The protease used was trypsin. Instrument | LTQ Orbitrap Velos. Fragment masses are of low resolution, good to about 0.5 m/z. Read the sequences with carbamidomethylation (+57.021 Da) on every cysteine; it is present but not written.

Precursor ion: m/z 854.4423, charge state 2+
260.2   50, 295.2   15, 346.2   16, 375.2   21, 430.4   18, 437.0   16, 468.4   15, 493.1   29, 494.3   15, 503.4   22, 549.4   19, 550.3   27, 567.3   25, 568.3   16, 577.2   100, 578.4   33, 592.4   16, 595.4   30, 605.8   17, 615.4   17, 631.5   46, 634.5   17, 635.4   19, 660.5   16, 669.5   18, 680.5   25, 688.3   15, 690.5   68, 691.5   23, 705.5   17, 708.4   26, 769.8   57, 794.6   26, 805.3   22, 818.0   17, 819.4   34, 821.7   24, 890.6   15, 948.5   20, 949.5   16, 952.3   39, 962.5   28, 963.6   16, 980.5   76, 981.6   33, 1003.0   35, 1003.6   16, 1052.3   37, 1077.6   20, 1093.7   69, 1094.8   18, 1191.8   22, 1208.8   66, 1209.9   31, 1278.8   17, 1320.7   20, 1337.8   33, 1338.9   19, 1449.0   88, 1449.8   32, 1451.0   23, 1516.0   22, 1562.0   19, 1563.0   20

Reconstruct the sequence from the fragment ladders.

Precursor neutral mass is 1706.870 Da (m/z 854.4423, charge state 2+).

y ions in order from the C-terminus, measured from water plus a proton (19.018):
y2 260.2: +241.2 = a gap, perhaps K/Q + L/I
y3 375.2: +115.0 = D
y4 503.4: +128.2 = K/Q
y5 631.5: +128.1 = K/Q
y6 794.6: +163.1 = Y
y(n) 980.5: +185.9 = a gap, perhaps W, or A + D, or E + G, or S + V
y(n) 1093.7: +113.2 = L/I
y(n) 1208.8: +115.1 = D
y(n) 1337.8: +129.0 = E
Taking the last y ion from MH+ leaves 370.1 = residues not identified by this step

b ladder (N-terminus first), start = proton (1.007):
b(n) 615.4: +614.4 = residues not identified by this step
b(n) 1077.6: +462.2 = residues not identified by this step
b(n) 1449.0: +371.4 = residues not identified by this step
b(n) 1562.0: +113.0 = L/I
Interval from the last b ion to the full peptide (MH+ less H2O): 127.9 = K/Q

Reading, N- to C-terminus: [gap 370.1]EDL[gap 185.9]Y(K/Q)(K/Q)DL(K/Q) (unresolved stretches are given as masses). Leu and Ile weigh the same, so both are written L.

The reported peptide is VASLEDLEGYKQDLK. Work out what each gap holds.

370.1 = VASL (calculated 370.222)
185.9 = EG (calculated 186.064)
Total: 1706.873 Da calculated, 1706.870 Da from the precursor.

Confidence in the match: almost certain
Fragment ions:
  260.2 y2
  375.2 y3
  503.4 y4
  615.4 b6
  631.5 y5
  669.5 y11(2+)
  769.8 y13(2+)
  794.6 y6
  805.3 y14(2+)
  962.5 y8-H2O
  963.6 y8-H2O M+1
  980.5 y8
  981.6 y8 M+1
  1077.6 b10
  1093.7 y9
  1094.8 y9 M+1
  1191.8 y10-NH3
  1208.8 y10
  1209.9 y10 M+1
  1320.7 y11-NH3
  1337.8 y11
  1338.9 y11 M+1
  1449.0 b13
  1449.8 b13 M+1
  1562.0 b14
  1563.0 b14 M+1